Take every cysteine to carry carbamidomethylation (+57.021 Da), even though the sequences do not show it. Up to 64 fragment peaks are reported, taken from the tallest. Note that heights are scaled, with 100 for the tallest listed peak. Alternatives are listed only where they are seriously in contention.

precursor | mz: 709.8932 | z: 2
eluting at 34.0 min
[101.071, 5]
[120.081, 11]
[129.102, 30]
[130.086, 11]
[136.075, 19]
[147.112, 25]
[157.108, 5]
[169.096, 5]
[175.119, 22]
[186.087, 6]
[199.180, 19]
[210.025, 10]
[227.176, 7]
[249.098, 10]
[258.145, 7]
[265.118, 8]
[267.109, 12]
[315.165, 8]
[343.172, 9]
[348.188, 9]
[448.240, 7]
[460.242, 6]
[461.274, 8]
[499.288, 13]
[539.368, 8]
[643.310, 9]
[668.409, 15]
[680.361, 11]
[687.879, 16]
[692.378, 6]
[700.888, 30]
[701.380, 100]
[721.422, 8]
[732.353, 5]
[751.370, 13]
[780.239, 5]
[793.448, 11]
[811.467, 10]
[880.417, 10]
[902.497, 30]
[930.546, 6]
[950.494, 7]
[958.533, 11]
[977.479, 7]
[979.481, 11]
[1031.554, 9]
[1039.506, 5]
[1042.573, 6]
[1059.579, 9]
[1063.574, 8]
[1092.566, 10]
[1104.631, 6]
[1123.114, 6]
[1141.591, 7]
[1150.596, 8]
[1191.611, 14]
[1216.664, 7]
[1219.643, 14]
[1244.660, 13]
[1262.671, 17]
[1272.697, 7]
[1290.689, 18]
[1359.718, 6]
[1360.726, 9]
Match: RAVLVEE[Methyl]FTGQR
Estimated probability: 90%
Could also be: none in contention
Formula: C62H103N19O19
Calculated mass: 1417.7678 Da
Fragment ions:
[101.071, 5] (imm Q)
[120.081, 11] (imm F)
[129.102, 30] (n/a)
[130.086, 11] (n/a)
[136.075, 19] (n/a)
[147.112, 25] (n/a)
[157.108, 5] (y(1)-H2O)
[169.096, 5] (n/a)
[175.119, 22] (y(1))
[186.087, 6] (int. GQ)
[199.180, 19] (n/a)
[210.025, 10] (n/a)
[227.176, 7] (n/a)
[249.098, 10] (n/a)
[258.145, 7] (n/a)
[265.118, 8] (n/a)
[267.109, 12] (n/a)
[315.165, 8] (n/a)
[343.172, 9] (y(3)-NH3)
[348.188, 9] (n/a)
[448.240, 7] (n/a)
[460.242, 6] (n/a)
[461.274, 8] (n/a)
[499.288, 13] (n/a)
[539.368, 8] (b(5))
[643.310, 9] (n/a)
[668.409, 15] (b(6))
[680.361, 11] (n/a)
[687.879, 16] (n/a)
[692.378, 6] (n/a)
[700.888, 30] (p-H2O²⁺)
[701.380, 100] (p-NH3²⁺)
[721.422, 8] (n/a)
[732.353, 5] (n/a)
[751.370, 13] (y(6))
[780.239, 5] (n/a)
[793.448, 11] (b(7)-H2O)
[811.467, 10] (b(7))
[880.417, 10] (y(7))
[902.497, 30] (n/a)
[930.546, 6] (n/a)
[950.494, 7] (n/a)
[958.533, 11] (b(8))
[977.479, 7] (n/a)
[979.481, 11] (y(8))
[1031.554, 9] (n/a)
[1039.506, 5] (n/a)
[1042.573, 6] (n/a)
[1059.579, 9] (b(9))
[1063.574, 8] (n/a)
[1092.566, 10] (y(9))
[1104.631, 6] (n/a)
[1123.114, 6] (n/a)
[1141.591, 7] (n/a)
[1150.596, 8] (n/a)
[1191.611, 14] (n/a)
[1216.664, 7] (a(11))
[1219.643, 14] (n/a)
[1244.660, 13] (b(11))
[1262.671, 17] (y(11))
[1272.697, 7] (n/a)
[1290.689, 18] (n/a)
[1359.718, 6] (n/a)
[1360.726, 9] (n/a)

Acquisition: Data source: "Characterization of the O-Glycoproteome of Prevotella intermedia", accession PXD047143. Species of origin: Prevotella intermedia ATCC 25611 = DSM 20706. Prevotella intermedia was fractionated into membrane, soluble, detergent-extracted inner membrane and outer membrane vesicle samples to characterise its O-glycoproteome. Some membrane and vesicle samples were partially deglycosylated with trifluoromethanesulfonic acid. Proteins were separated by SDS-PAGE into 12 gel segments, digested and analysed by LC-MS/MS. Sample details: strain: ATCC 25611. Enzyme used for proteolysis: trypsin. Instrument for these spectra: Orbitrap Fusion Lumos.